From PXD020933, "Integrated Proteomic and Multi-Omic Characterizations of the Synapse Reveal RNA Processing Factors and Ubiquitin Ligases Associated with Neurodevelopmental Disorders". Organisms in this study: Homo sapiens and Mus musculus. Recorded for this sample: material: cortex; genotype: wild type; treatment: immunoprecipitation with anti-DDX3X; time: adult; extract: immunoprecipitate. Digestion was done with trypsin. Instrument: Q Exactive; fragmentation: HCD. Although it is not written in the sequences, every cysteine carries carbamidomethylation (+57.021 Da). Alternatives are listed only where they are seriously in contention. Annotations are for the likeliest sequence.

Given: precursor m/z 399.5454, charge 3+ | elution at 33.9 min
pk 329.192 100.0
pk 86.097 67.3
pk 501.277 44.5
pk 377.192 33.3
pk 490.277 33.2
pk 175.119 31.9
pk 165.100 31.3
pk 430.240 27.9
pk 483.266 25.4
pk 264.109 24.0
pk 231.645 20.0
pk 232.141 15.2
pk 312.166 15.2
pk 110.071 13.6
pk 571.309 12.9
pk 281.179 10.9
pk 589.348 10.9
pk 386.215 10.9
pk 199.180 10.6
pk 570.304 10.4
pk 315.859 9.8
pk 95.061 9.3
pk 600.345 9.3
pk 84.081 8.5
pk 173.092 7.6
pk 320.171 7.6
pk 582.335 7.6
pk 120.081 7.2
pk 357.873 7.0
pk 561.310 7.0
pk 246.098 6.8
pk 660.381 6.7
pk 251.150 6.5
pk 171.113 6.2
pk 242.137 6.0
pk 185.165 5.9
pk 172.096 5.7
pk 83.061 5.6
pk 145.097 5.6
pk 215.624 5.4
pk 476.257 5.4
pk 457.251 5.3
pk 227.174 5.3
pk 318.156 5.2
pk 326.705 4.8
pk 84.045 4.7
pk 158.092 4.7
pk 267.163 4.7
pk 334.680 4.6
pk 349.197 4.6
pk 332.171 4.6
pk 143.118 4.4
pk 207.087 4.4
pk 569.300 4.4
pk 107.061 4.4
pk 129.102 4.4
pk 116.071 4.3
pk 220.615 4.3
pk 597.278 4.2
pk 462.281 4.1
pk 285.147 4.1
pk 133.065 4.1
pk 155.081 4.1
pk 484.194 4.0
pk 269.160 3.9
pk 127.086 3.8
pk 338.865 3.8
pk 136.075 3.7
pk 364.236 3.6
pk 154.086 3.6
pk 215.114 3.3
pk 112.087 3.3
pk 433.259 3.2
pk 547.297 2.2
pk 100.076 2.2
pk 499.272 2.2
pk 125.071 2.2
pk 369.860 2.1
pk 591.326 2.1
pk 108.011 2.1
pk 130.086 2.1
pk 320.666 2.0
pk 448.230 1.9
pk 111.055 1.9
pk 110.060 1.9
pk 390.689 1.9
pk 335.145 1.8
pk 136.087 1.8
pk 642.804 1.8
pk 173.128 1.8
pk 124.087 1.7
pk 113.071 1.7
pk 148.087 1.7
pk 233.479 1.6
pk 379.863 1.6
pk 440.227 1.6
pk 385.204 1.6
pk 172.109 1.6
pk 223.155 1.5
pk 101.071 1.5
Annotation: 175.119 y1, 232.141 y2, 329.192 y3, 165.100 y3++, 430.240 y4, 215.624 y4++, 501.277 y5, 600.345 y6, 570.304 y10++, 484.194 b4, 597.278 b5, 158.092 y1-NH3, 215.114 y2-NH3, 312.166 y3-NH3, 483.266 y5-H2O, 242.137 y5-H2O++, 582.335 y6-H2O, 127.086 int. PG-CO, 143.118 int. VA-CO, 145.097 int. AT-CO, 155.081 int. PG, 171.113 int. VA, 173.092 int. AT, 199.180 int. LL-CO, 227.174 int. LL, 86.097 Imm-L/I, 110.071 Imm-H, 112.087 Imm-R-NH3
Assignment: GCH(+15.99)LLVATPGR
Estimated probability: 70%